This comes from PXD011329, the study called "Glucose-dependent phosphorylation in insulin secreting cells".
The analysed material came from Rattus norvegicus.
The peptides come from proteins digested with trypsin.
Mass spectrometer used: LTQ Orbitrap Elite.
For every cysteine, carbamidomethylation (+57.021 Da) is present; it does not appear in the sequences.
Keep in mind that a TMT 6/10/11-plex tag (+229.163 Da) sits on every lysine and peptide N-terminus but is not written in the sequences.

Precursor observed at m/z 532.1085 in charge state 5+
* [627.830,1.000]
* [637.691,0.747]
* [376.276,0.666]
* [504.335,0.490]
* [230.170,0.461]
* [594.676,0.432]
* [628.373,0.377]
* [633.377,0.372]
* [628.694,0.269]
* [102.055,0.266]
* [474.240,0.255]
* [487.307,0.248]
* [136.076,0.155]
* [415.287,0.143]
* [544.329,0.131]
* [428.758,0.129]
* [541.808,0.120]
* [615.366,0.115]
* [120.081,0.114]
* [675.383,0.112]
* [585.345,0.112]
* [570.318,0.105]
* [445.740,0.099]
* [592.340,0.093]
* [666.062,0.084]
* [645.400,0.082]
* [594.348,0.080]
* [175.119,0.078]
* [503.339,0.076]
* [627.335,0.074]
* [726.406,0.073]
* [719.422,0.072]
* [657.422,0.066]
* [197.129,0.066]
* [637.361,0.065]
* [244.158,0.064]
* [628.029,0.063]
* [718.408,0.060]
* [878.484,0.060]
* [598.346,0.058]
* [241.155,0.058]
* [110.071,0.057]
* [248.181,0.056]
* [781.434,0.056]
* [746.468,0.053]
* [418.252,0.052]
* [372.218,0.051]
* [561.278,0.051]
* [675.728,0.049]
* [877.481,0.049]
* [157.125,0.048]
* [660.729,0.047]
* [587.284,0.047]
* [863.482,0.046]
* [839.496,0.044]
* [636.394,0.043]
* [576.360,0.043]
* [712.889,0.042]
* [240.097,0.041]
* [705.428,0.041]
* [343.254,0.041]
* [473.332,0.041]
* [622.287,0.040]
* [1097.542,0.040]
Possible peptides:
  EDLRLPEGDLGKEIEQK	99%
Modified residues: only the fixed ones
Molecular formula: C108[13C]12H201N26[15N]3O37
Theoretical neutral mass: 2655.5052 Da
Error: +0.4 ppm
Intensity explained: 68%
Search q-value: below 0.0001
Order not fixed by the main ion series: E1-D2, L3-R4, P6-E7
Peaks accounted for: [(376.276, "y1 +K"), (504.335, "y2 +Q"), (633.377, "y3 +E"), (746.468, "y4 +I"), (645.400, "y7²⁺ +GKE"), (474.240, "b2 +ED"), (372.218, "b4²⁺ +LR"), (428.758, "b5²⁺ +L"), (541.808, "b7²⁺ +PE"), (570.318, "b8²⁺ +G"), (627.830, "b9²⁺ +D"), (712.889, "b11²⁺ +LG"), (594.676, "b12³⁺ +K"), (637.691, "b13³⁺ +E"), (675.383, "b14³⁺ +I"), (718.408, "b15³⁺ +E"), (487.307, "y2-NH3"), (244.158, "y2-NH3²⁺"), (615.366, "y3-H2O"), (636.394, "y7-H2O²⁺"), (726.406, "b4-NH3"), (415.287, "internal GK"), (544.329, "internal GKE"), (102.055, "imm E"), (230.170, "tag ion")]